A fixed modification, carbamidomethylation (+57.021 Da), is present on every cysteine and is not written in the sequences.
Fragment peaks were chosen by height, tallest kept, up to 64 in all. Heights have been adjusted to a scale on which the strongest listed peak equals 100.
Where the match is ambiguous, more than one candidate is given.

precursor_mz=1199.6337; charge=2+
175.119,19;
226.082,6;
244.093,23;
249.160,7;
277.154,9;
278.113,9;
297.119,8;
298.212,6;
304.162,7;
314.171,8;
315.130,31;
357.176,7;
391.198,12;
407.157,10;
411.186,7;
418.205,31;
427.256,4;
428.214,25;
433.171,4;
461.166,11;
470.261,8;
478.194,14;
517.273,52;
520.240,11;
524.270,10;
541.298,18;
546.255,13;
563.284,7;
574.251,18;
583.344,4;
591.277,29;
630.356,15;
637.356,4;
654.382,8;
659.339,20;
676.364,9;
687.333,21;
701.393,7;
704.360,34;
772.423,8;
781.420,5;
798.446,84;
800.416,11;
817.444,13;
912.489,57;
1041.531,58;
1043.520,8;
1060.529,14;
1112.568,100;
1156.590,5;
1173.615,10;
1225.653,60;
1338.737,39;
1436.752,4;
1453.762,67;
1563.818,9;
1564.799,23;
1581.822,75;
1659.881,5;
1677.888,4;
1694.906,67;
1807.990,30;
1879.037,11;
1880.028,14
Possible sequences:
1. LYNEALLQDLLAENPAIVNER, probability 0.99
Formula: C106H172N28O35
Monoisotopic mass: 2397.2540 Da
Precursor error: -0.5 ppm
Share of listed intensity explained: 91%
Organism: Entamoeba histolytica
Neutral mass: 2397.253 Da
Residues the ladder does not order: L1-Y2
Fragment annotation: y1 = 175.119, y2 = 304.162, y3 = 418.205, y4 = 517.273, y5 = 630.356, y6 = 701.393, y7 = 798.446, y8 = 912.489, y9 = 1041.531, y10 = 1112.568, y11 = 1225.653, y12 = 1338.737, y13 = 1453.762, y14 = 1581.822, y15 = 1694.906, y16 = 1807.990, y17 = 1879.037, b2 = 277.154, b3 = 391.198, b4 = 520.240, b5 = 591.277, b6 = 704.360, b7 = 817.444, b9 = 1060.529, b10 = 1173.615, y7-NH3 = 781.420, y14-H2O = 1563.818, y14-NH3 = 1564.799, y15-NH3 = 1677.888, b5-NH3 = 574.251, b6-NH3 = 687.333, b7-NH3 = 800.416, b10-NH3 = 1156.590, a2 = 249.160, a5 = 563.284, a6 = 676.364, int NE-H2O = 226.082, int NE = 244.093, int YN = 278.113, int NEA-H2O = 297.119, int ALL = 298.212, int EAL = 314.171, int NEA = 315.130, int LQD = 357.176, int YNE = 407.157, int EALL = 427.256, int NEAL = 428.214, int LLQD = 470.261, int YNEA = 478.194, y17 M+1 = 1880.028

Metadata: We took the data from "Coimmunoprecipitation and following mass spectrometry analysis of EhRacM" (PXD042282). Organism: Entamoeba histolytica HM-1:IMSS. Conditions of this sample: strain: HM-1:IMSS; material: trophozoites; genotype: HA-EhRacM overexpression; treatment: DSP crosslinking; medium: BIS medium; extract: anti-HA co-immunoprecipitation eluate. Digestion: trypsin. MS instrument: Orbitrap Fusion Lumos.